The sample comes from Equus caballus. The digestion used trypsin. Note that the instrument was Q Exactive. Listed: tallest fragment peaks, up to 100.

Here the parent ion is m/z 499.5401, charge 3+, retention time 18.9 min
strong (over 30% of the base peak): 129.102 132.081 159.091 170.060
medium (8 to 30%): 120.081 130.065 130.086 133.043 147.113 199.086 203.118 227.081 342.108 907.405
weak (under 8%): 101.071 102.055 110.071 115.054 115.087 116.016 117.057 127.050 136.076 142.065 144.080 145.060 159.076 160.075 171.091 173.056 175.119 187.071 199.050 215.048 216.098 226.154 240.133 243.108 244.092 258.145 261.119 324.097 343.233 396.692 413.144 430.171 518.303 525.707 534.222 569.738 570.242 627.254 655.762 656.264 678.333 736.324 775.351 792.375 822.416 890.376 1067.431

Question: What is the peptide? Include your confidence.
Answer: WGDAC[Carbamidomethyl]DNC[Carbamidomethyl]RSQK [0.99]

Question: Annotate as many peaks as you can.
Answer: 101.071 is imm. Q | 129.102 is y1-H2O | 130.086 is y1-NH3 | 133.043 is imm. C(cam) | 147.113 is y1 | 159.091 is imm. W | 244.092 is int. GDA | 258.145 is y2-NH3 | 396.692 is y6^2 | 430.171 is b4 | 518.303 is y4 | 525.707 is y8-NH3^2 | 534.222 is y8^2 | 569.738 is y9^2 | 570.242 is y9^2 iso1 | 627.254 is y10^2 | 655.762 is y11^2 | 656.264 is y11^2 iso1 | 678.333 is y5 | 775.351 is y6-NH3 | 792.375 is y6 | 890.376 is y7-NH3 | 907.405 is y7 | 1067.431 is y8

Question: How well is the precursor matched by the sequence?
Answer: Taking 499.5384 as the calculated m/z, the error equals +3.5 ppm.

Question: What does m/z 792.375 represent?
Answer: m/z 792.375 represents y6, namely the last 6 residues (NCRSQK), charge 1+.